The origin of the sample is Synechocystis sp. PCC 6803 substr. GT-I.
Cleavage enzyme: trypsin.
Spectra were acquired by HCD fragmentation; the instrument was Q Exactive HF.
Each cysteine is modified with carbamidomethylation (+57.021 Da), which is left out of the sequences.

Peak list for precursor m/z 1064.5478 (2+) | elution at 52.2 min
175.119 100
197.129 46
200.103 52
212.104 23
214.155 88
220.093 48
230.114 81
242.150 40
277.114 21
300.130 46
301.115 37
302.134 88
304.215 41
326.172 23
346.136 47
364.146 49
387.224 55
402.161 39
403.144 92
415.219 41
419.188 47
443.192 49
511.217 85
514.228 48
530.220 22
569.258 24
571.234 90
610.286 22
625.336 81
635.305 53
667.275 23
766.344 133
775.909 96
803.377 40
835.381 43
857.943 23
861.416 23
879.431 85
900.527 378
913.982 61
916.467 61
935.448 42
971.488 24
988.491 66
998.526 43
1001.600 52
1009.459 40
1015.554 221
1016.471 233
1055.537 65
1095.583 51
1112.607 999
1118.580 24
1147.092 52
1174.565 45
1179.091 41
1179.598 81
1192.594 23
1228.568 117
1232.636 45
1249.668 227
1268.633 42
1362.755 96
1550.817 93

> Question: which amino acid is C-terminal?
The residue is arginine (R).

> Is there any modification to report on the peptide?
Yes, the peptide has deamidation on N11.

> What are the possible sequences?
1. VSDLYGMIHPN[Deamidated]ALNNLTVR [0.98]

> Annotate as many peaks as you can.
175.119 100 y1
197.129 46 ?
200.103 52 ?
212.104 23 ?
214.155 88 ?
220.093 48 ?
230.114 81 ?
242.150 40 ?
277.114 21 ?
300.130 46 ?
301.115 37 ?
302.134 88 b3
304.215 41 ?
326.172 23 ?
346.136 47 ?
364.146 49 ?
387.224 55 a4
402.161 39 ?
403.144 92 ?
415.219 41 b4
419.188 47 ?
443.192 49 ?
511.217 85 ?
514.228 48 ?
530.220 22 ?
569.258 24 ?
571.234 90 ?
610.286 22 ?
625.336 81 y11++
635.305 53 b6
667.275 23 ?
766.344 133 b7
775.909 96 y14++
803.377 40 ?
835.381 43 ?
857.943 23 ?
861.416 23 b8-H2O
879.431 85 b8
900.527 378 y8
913.982 61 y16++
916.467 61 ?
935.448 42 ?
971.488 24 y17++
988.491 66 ?
998.526 43 y9-NH3
1001.600 52 ?
1009.459 40 ?
1015.554 221 y9
1016.471 233 ?
1055.537 65 precursor-H2O++
1095.583 51 y10-NH3
1112.607 999 y10
1118.580 24 ?
1147.092 52 ?
1174.565 45 ?
1179.091 41 ?
1179.598 81 ?
1192.594 23 ?
1228.568 117 b11
1232.636 45 y11-NH3
1249.668 227 y11
1268.633 42 ?
1362.755 96 y12
1550.817 93 y14